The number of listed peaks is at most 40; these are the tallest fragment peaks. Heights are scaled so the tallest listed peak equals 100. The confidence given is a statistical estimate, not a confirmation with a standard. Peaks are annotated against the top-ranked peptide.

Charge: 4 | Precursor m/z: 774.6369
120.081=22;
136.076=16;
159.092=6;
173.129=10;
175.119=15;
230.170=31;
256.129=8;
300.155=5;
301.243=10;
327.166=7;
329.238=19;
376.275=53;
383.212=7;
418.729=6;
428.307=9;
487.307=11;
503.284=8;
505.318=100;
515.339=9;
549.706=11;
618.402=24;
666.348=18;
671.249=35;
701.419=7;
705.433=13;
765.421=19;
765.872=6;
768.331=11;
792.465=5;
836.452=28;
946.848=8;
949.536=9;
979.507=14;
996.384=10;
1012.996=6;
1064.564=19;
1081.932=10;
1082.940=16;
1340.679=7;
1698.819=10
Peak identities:
705.43 → y4
792.47 → y5 +S
503.28 → b2 +[+229.1629]-LC[+57.0215]
666.35 → b3 +Y
765.42 → b4 +V
836.45 → b5 +A
949.54 → b6 +L
1064.56 → b7 +D
1340.68 → b9 +FE
300.16 → int. ALD
120.08 → immonium F
136.08 → immonium Y
230.17 → cleaved tag
Proposed sequence: [+229.1629]-LC[+57.0215]YVALDFESEM[+15.9949]NVAAASSSLEK[+229.1629]S
Est. probability: 90%
Modifications: a TMT 6/10/11-plex tag on the N-terminus, carbamidomethylation on C2, oxidation on M12 and a TMT 6/10/11-plex tag on K23
Mass error: -1.9 ppm
Intensity explained: 31%
Bond coverage: 9 of 23
Protein: Skeletal muscle actin 1 (ActSK1, A0A0B5J9E4)
Position in protein: 217-240
Neutral mass: 3094.518 Da
Termini: one end was not made by the enzyme

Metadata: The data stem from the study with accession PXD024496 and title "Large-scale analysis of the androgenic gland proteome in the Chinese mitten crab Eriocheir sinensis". Source organism: Eriocheir sinensis. Digestion enzyme: trypsin. The spectra come from Q Exactive HF, and fragmentation was by HCD.